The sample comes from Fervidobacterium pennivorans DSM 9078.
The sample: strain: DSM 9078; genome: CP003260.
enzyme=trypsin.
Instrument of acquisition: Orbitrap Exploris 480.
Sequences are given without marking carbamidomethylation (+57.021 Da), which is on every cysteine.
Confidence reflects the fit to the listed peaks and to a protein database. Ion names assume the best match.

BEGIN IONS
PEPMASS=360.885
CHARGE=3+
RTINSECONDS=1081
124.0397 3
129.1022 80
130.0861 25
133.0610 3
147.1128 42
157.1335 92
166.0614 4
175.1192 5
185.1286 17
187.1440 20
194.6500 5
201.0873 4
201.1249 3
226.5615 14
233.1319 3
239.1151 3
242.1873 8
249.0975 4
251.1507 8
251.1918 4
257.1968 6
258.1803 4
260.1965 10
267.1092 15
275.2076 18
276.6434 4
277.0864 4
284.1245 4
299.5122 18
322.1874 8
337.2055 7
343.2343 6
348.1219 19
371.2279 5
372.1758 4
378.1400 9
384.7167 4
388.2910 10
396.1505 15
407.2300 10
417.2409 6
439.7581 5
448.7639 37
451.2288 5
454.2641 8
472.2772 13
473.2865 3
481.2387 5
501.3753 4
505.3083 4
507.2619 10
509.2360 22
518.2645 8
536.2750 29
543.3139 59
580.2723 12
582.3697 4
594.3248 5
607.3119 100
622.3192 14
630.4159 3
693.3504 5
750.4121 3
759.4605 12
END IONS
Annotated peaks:
| m/z | ion |
|---|---|
| 147.1128 | y1 |
| 275.2076 | y2 |
| 388.2910 | y3 |
| 194.6500 | y3++ |
| 501.3753 | y4 |
| 251.1918 | y4++ |
| 630.4159 | y5 |
| 759.4605 | y6 |
| 448.7639 | y7++ |
| 299.5122 | y7+++ |
| 505.3083 | y8++ |
| 337.2055 | y8+++ |
| 185.1286 | b2 |
| 322.1874 | b3 |
| 451.2288 | b4 |
| 580.2723 | b5 |
| 693.3504 | b6 |
| 129.1022 | y1-H2O |
| 130.0861 | y1-NH3 |
| 257.1968 | y2-H2O |
| 258.1803 | y2-NH3 |
| 371.2279 | y6-H2O++ |
| 439.7581 | y7-H2O++ |
| 157.1335 | a2 |
| 372.1758 | int EEL |
| 378.1400 | int HEE-H2O |
| 396.1505 | int HEE |
| 509.2360 | int IHEE |
Peptide call: AIHEELIKK - 99%
Modified residues: none
Formula: C49H85N13O14
Calculated monoisotopic mass: 1079.6339 Da
Intensity explained: 53%
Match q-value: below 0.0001
Source protein: EDD domain protein, DegV family (Ferpe_0426, H9UAM3)
Protein positions: 217-225
Taxon: Fervidobacterium pennivorans
Neutral mass: 1079.633 Da
Stretches of unproven order: none